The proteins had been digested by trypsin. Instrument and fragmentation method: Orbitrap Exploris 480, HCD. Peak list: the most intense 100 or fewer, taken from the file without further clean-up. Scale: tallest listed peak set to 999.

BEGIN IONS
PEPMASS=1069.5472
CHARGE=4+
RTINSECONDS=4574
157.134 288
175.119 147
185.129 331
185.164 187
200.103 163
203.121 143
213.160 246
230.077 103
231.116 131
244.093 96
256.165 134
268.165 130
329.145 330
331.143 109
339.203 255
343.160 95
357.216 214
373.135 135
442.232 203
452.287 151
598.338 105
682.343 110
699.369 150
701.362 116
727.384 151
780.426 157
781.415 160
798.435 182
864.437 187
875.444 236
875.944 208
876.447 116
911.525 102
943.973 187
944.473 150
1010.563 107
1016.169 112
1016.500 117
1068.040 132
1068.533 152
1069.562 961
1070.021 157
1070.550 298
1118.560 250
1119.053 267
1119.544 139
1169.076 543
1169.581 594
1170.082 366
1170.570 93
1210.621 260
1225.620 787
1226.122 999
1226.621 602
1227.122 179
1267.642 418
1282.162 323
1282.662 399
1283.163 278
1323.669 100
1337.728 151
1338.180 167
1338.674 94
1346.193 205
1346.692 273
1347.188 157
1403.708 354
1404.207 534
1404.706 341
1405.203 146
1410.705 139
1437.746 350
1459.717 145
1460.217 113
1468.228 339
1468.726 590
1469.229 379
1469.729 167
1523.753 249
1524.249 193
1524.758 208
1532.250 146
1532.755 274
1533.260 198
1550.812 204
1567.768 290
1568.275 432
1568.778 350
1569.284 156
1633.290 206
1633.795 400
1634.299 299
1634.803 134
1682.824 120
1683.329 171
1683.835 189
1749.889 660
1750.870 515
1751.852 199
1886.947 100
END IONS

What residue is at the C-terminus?
Arginine, symbol R.

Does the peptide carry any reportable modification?
Nope.

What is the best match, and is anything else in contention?
ALATLNDVIVMAQEDQILTTTFHPELSGTTSIHEYFLR 99%

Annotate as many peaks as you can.
157.134 a2+
175.119 y1+
185.129 b2+
185.164 int. VI-CO
200.103 int. AQ
203.121 int. VM-CO
213.160 int. VI
230.077 int. ND
231.116 int. VM
244.093 int. DQ
256.165 b3+
329.145 int. NDV
331.143 int. MAQ
339.203 b4-H2O+
343.160 int. LND
357.216 b4+
373.135 int. QED
442.232 int. LNDV
452.287 b5-H2O+
598.338 y4+
682.343 b7-NH3+
699.369 b7+
727.384 y5+
780.426 b8-H2O+
781.415 b8-NH3+
798.435 b8+
864.437 y6+
875.444 y15++
875.944 y15++ iso1
876.447 y15++ iso2
911.525 b9+
943.973 y16++
944.473 y16++ iso1
1118.560 y19++
1119.053 y19++ iso1
1169.076 y20++
1169.581 y20++ iso1
1170.082 y20++ iso2
1225.620 y21++
1226.122 y21++ iso1
1226.621 y21++ iso2
1227.122 y21++ iso3
1282.162 y22++
1282.662 y22++ iso1
1283.163 y22++ iso2
1323.669 y11+
1346.193 y23++
1346.692 y23++ iso1
1347.188 y23++ iso2
1403.708 y24++
1404.207 y24++ iso1
1404.706 y24++ iso2
1405.203 y24++ iso3
1410.705 y12+
1459.717 y25-NH3++
1460.217 y25-NH3++ iso1
1468.228 y25++
1468.726 y25++ iso1
1469.229 y25++ iso2
1469.729 y25++ iso3
1523.753 y26-NH3++
1524.249 y26-NH3++ iso1
1524.758 y26-NH3++ iso2
1532.250 y26++
1532.755 y26++ iso1
1533.260 y26++ iso2
1567.768 y27++
1568.275 y27++ iso1
1568.778 y27++ iso2
1569.284 y27++ iso3
1633.290 y28++
1633.795 y28++ iso1
1634.299 y28++ iso2
1634.803 y28++ iso3
1682.824 y29++
1683.329 y29++ iso1
1683.835 y29++ iso2
1749.889 y15+
1886.947 y16+